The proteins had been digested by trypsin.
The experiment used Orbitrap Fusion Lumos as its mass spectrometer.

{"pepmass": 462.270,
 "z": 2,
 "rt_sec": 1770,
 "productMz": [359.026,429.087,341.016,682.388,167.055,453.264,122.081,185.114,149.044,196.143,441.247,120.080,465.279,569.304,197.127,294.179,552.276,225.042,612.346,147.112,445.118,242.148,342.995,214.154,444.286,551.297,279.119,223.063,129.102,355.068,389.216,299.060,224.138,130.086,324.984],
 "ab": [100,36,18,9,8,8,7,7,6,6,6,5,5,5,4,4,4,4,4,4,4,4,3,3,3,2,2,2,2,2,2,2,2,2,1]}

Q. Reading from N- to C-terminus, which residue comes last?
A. That is lysine (K).

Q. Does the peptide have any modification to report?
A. None to report.

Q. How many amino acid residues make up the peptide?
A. Its length is 7 residues.

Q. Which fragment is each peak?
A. y_1 +K at 147.112; y_2 +F at 294.179; y_3 +F at 441.247; y_4 +Q at 569.304; y_5 +I at 682.388; b_2 +QI at 242.148; y_1-H2O at 129.102; y_1-NH3 at 130.086; y_4-H2O at 551.297; y_4-NH3 at 552.276; b_2-H2O at 224.138; b_4-H2O at 465.279; b_5-H2O at 612.346; a_2 at 214.154; precursor-H2O++ at 453.264; internal IQF at 389.216; Imm-F at 120.080

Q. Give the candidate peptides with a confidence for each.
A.
#1 QIIQFFK (prob. 0.99)

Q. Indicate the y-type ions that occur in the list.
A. y1, y2, y3, y4 and y5.

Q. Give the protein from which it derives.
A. TPR-like repeat-containing protein (SS50377_22785, A0A9P8LV46), residues 5 to 11 (other genes whose proteins hold it: 1).

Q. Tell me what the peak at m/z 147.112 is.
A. m/z 147.112, ion y_1, the last residue (K), charge 1+.

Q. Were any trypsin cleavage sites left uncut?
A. None.